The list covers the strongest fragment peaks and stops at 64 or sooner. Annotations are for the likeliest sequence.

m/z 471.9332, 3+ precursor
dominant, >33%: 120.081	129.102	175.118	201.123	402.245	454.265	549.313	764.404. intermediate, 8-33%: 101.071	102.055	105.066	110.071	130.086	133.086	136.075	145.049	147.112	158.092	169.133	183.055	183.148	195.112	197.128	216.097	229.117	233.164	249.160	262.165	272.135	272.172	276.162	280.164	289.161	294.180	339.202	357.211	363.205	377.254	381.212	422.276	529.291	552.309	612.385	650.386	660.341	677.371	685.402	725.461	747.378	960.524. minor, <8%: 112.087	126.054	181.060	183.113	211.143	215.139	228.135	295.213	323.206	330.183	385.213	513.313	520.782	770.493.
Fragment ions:
175.118 y1 +R
289.161 y2 +N
402.245 y3 +L
549.313 y4 +F
677.371 y5 +Q
764.404 y6 +S
960.524 y8 +PV
529.291 y9++ +P
229.117 b2 +DL
357.211 b3 +K
454.265 b4 +P
276.162 b5++ +P
650.386 b6 +V
158.092 y1-NH3
272.135 y2-NH3
660.341 y5-NH3
747.378 y6-NH3
520.782 y9-NH3++
339.202 b3-H2O
201.123 a2
169.133 PV-CO internal
195.112 PP internal
197.128 PV internal
216.097 SQ internal
228.135 LN internal
294.180 PPV internal
323.206 KPP internal
381.212 PPVS internal
422.276 KPPV internal
101.071 imm(Q)
112.087 imm(R-NH3)
120.081 imm(F)
Peptide: DLKPPVSQFLNR, probability 0.99
Monoisotopic mass: 1412.7776 Da
Protein: F-box protein YLR352W (YLR352W, Q06479)
Protein positions: 565-576
Species: Saccharomyces cerevisiae

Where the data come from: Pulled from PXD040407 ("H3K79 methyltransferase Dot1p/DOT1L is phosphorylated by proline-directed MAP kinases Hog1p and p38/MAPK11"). Sampled organism(s): Saccharomyces cerevisiae. Protease used: trypsin. Measured on Q Exactive HF.